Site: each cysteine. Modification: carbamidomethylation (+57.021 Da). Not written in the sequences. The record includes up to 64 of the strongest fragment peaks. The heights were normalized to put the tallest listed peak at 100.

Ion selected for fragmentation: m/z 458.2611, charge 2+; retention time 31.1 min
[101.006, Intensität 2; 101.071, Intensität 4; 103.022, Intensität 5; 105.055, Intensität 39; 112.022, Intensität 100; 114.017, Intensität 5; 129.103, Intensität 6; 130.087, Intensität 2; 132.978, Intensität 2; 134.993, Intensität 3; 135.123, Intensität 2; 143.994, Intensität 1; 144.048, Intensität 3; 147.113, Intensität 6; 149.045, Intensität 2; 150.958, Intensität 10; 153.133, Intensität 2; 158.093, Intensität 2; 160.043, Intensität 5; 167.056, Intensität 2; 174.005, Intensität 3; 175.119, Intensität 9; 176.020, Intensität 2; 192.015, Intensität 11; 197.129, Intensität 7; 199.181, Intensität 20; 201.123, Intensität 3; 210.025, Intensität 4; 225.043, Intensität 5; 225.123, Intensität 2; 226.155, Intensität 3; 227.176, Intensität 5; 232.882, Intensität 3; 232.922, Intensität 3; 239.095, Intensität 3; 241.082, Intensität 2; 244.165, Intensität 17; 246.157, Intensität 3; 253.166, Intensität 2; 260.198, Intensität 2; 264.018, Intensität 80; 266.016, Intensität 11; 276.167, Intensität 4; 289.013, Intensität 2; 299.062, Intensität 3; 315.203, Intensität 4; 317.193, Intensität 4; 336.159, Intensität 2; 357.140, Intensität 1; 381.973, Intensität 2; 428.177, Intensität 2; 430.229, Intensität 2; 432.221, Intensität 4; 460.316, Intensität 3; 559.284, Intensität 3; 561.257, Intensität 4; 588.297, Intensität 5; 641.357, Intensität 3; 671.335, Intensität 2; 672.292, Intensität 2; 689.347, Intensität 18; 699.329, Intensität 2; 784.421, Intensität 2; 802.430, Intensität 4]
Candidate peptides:
#1 ILTGTDAPK | 99%
Mods: none; Molecular formula: C40H70N10O14; Calculated mass: 914.5073 Da; Share of listed intensity explained: 20%; Cleavages seen: 7 of 8; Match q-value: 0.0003; Order taken from the database: G4-T5
Interpreted peaks:
ion	m/z
a(2)	199.181
y(7)	689.347
y(2)	244.165
y(1)-H2O	129.103
y(1)	147.113
b(2)	227.176
y(6)	588.297
y(3)	315.203
y(8)	802.430
y(2)-H2O	226.155
y(8)-H2O	784.421
y(7)-H2O	671.335
y(4)	430.229
y(1)-NH3	130.087

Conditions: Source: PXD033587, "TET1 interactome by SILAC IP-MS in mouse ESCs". Sample organism: Mus musculus. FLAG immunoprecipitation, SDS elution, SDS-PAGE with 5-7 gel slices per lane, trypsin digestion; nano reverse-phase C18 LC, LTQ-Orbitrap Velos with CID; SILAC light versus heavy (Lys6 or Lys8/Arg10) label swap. The digesting enzyme was trypsin. Instrument: LTQ Orbitrap Velos, HCD.